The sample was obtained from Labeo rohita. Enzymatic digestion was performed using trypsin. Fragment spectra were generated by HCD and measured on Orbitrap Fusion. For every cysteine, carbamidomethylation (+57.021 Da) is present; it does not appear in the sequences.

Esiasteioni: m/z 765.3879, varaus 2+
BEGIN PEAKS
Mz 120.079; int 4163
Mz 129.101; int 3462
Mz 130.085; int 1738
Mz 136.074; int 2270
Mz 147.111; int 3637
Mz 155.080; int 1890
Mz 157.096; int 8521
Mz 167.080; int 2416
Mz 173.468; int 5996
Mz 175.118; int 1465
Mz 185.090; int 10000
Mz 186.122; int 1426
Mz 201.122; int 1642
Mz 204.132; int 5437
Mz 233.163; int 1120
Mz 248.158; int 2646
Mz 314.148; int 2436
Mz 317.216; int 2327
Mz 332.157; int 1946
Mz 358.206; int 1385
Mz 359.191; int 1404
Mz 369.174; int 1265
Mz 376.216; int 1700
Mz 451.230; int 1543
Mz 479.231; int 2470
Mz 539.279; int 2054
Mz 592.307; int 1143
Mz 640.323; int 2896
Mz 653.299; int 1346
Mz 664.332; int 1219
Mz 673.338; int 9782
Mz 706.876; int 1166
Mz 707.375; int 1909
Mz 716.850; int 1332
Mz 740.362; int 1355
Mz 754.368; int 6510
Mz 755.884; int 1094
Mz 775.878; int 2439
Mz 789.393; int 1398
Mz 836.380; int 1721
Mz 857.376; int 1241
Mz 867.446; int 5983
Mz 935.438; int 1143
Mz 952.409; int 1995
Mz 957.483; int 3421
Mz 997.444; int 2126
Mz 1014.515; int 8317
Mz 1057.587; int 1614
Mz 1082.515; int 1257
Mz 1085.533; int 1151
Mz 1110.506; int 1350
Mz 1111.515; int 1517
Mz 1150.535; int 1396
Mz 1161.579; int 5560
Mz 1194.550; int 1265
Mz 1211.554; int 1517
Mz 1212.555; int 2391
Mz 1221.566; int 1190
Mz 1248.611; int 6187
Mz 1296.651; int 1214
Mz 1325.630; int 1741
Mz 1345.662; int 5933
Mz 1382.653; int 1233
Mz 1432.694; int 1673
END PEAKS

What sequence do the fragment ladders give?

Since the precursor at m/z 765.3879 has charge 2+, its neutral mass is 1528.761 Da.

y series, C-terminal end first, starting from the mass of water plus a proton (19.018):
y1 147.111: +128.093 = K
y2 248.158: +101.047 = T
y3 376.216: +128.058 = Q
y4 539.279: +163.063 = Y
y5 640.323: +101.044 = T
y6 754.368: +114.045 = N
y7 867.446: +113.078 = L/I
y8 1014.515: +147.069 = F
y9 1161.579: +147.064 = F
y10 1248.611: +87.032 = S
y11 1345.662: +97.051 = P
y12 1432.694: +87.032 = S
From the end of the y ladder to the whole peptide (MH+): 97.07 = P

b-ion ladder, read starting at the N-terminus, from a single proton (1.007):
b2 185.090: +184.083 = a gap consistent with P + S
b4 369.174: +184.084 = a gap consistent with P + S

The peptide assignment is PSPSFFLNTYQTK, for which the calculated mass is 1528.756 Da. These steps cannot tell L from I.

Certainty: confident
Peak identities: 185.090: b_2+; 673.338: y_11++; 157.096: a_2+; 1014.515: y_8+; 754.368: y_6+; 1248.611: y_10+; 867.446: y_7+; 1345.662: y_11+; 1161.579: y_9+; 120.079: imm(F); 147.111: y_1+; 129.101: y_1-H2O+; 640.323: y_5+; 248.158: y_2+; 314.148: internal PSF-H2O; 167.080: b_2-H2O+; 136.074: imm(Y); 539.279: y_4+; 332.157: internal PSF; 130.085: y_1-NH3+; 376.216: y_3+; 1432.694: y_12+; 359.191: y_3-NH3+; 358.206: y_3-H2O+; 716.850: y_12++; 369.174: b_4+; 664.332: y_11-H2O++; 592.307: internal PSFFL